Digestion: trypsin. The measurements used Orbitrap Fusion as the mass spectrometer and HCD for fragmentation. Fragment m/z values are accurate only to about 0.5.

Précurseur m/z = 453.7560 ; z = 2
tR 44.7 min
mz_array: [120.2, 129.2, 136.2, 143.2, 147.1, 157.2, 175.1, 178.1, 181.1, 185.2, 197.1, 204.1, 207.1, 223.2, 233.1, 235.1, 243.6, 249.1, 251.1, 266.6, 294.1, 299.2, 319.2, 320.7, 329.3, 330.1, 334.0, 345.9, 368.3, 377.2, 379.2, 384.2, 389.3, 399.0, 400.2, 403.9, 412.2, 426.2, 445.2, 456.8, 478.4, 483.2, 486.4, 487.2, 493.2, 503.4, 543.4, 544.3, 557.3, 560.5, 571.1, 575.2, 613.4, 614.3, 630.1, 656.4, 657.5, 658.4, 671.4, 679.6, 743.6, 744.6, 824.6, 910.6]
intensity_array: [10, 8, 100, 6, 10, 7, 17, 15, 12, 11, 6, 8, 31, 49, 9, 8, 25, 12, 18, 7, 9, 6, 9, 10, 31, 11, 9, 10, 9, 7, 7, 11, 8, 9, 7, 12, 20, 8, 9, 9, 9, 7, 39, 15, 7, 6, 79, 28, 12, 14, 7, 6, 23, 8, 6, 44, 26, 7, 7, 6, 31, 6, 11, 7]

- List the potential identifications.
  YSLGPITR
Confidence: 0.99

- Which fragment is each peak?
  157.2 y1-H2O, 175.1 y1, 223.2 a2, 233.1 b2-H2O, 243.6 y4 2+, 251.1 b2, 389.3 y3, 486.4 y4, 487.2 y4 M+1, 543.4 y5, 544.3 y5 M+1, 613.4 b6-H2O, 614.3 b6-H2O M+1, 656.4 y6, 743.6 y7, 744.6 y7 M+1

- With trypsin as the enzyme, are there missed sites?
  Missed cleavages: none.

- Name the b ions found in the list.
  b2.

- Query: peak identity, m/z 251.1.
  mz=251.1; ion=b2; description=the first 2 residues (YS), charge 1+